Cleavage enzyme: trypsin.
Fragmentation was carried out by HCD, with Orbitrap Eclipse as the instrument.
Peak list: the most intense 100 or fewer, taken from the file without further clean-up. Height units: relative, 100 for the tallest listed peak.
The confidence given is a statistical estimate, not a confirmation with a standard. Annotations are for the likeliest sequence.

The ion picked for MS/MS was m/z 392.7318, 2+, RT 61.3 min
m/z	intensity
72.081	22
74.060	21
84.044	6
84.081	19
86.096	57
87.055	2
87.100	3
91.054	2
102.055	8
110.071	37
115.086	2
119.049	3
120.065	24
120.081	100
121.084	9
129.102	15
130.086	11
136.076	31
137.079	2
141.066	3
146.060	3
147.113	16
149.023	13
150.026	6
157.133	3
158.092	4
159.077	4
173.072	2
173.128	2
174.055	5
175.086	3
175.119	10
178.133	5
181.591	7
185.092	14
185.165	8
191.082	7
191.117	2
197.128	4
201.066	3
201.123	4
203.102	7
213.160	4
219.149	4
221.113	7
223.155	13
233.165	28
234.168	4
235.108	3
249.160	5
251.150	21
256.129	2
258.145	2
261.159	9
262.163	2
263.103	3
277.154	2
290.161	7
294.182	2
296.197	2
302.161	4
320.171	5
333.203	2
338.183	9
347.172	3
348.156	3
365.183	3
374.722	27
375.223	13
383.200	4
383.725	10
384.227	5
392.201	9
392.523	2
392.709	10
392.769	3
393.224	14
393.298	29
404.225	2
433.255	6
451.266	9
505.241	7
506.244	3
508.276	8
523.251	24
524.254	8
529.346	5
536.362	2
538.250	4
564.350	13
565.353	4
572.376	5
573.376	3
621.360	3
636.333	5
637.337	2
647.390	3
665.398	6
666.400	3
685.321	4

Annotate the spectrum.
- 120.07: y1
- 221.11: y2
- 251.15: b2
- 338.18: b3
- 451.27: b4
- 564.35: b5
- 665.40: b6
- 333.20: b6++
- 102.06: y1-H2O
- 203.10: y2-H2O
- 320.17: b3-H2O
- 433.26: b4-H2O
- 223.16: a2
- 383.73: parent-H2O++
- 74.06: Imm-T
- 86.10: Imm-L/I
- 110.07: Imm-H
- 87.10: Imm-L/I isotope
- 384.23: parent-H2O++ isotope
- 565.35: b5 isotope
- 666.40: b6 isotope

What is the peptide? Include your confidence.
HLSLLTT
How sure: near certain

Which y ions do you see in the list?
y1 and y2.

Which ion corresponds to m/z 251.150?
The ion b2 gives the peak at m/z 251.150; it corresponds to the first 2 residues (HL), charge 1+.